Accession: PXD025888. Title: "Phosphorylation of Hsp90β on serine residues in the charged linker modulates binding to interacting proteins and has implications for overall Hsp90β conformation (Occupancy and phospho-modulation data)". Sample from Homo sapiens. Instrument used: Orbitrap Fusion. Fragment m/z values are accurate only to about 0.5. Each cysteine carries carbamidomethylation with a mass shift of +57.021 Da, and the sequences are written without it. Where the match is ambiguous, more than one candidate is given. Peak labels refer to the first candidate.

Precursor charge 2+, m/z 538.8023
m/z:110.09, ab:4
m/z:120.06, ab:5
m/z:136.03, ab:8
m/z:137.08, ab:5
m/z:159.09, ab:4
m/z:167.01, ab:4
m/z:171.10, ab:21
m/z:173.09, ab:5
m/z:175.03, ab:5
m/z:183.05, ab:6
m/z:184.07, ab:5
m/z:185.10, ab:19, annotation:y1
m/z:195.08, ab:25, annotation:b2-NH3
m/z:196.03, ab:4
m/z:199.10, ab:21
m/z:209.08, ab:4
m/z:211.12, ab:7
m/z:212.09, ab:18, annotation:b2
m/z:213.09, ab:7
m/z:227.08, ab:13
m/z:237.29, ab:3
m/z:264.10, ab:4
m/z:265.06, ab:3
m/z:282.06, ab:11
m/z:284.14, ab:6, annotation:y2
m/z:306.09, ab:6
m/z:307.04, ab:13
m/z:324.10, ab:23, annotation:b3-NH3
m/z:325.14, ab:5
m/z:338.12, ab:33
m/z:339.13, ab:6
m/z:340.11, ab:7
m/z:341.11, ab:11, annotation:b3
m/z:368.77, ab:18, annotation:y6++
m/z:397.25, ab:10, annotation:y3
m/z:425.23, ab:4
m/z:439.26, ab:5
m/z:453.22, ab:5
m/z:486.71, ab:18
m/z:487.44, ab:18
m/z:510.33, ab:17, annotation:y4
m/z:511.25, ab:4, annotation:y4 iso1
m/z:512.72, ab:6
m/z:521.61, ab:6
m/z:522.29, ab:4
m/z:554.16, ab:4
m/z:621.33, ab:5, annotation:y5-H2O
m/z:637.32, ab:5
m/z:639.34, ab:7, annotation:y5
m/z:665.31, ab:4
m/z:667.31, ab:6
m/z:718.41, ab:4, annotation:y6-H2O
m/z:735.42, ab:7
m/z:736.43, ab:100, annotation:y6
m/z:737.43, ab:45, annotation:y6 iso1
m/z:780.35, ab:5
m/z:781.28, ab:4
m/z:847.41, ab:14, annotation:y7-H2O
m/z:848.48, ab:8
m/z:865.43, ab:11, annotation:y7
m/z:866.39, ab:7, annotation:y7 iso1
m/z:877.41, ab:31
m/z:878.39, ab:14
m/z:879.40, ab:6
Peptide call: NPEPELLVR[+10.0083] [very high, 99%]
Mods: a heavy SILAC label on R9
Monoisotopic mass: 1075.5901 Da
Matched intensity: 47%
Bond coverage: 7 of 8
From protein: Neutral alpha-glucosidase AB (GANAB, Q14697)
Residues: 654-662
Protein's organism: Homo sapiens
Observed mass: 1075.590 Da